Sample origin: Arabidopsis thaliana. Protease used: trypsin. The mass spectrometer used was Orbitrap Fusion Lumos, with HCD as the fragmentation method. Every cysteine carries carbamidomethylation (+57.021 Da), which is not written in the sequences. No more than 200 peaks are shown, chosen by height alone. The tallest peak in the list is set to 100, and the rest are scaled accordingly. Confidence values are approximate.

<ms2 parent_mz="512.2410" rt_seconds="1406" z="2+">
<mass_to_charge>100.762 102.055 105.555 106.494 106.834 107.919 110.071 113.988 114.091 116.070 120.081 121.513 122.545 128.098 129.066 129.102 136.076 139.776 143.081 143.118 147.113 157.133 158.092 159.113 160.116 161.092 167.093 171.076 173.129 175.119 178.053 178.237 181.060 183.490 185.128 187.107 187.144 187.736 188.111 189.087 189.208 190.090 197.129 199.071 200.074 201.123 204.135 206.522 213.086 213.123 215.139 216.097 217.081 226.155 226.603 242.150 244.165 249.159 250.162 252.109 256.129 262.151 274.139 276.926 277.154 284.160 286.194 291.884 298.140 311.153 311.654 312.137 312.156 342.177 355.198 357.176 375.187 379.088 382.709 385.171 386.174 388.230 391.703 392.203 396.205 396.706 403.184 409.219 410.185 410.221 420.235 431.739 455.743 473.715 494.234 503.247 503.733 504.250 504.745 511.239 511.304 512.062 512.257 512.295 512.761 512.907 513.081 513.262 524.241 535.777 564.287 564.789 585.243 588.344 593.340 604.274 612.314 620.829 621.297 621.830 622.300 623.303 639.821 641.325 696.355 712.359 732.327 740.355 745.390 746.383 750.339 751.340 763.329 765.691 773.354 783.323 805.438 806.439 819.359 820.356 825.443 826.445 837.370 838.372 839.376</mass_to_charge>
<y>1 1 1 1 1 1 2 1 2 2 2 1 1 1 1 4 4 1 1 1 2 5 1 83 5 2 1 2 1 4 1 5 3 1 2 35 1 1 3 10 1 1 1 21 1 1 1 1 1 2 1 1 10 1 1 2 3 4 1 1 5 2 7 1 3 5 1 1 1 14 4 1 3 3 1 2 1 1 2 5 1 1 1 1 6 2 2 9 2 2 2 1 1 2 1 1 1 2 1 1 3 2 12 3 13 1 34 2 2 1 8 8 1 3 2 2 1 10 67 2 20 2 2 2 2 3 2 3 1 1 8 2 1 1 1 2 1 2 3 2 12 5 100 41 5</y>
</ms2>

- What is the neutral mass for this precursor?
  With 1.00728 as the proton mass, (m/z − 1.00728) × 2 = 1022.467 Da.

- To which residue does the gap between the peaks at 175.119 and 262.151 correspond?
  Difference 87.032, in line with serine (S) (residue mass 87.032).

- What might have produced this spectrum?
  SVSEPDFSR
Chance of being right: 0.99

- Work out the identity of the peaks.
  837.370 y7
159.113 a2
621.297 y5
838.372 y7 M+1
187.107 b2
199.071 internal SE-H2O
622.300 y5 M+1
311.153 y5 2+
217.081 internal SE
189.087 internal SE-CO
409.219 y3
750.339 y6
274.139 b3
385.171 b4-H2O
160.116 a2 M+1
256.129 b3-H2O
839.376 y7 M+2
175.119 y1
311.654 y5 2+ M+1
312.156 y5 2+ M+2
819.359 y7-H2O
188.111 b2 M+1
410.221 y3 M+1
732.327 y6-H2O
120.081 imm(F)
751.340 y6 M+1
262.151 y2
604.274 y5-NH3
410.185 y7-H2O 2+
524.241 y4
623.303 y5 M+2
820.356 y7-H2O M+1
403.184 b4
375.187 a4
190.090 internal SE-CO M+1
386.174 b4-H2O M+1
200.074 internal SE-H2O M+1
102.055 imm(E)
213.086 internal PD
158.092 y1-NH3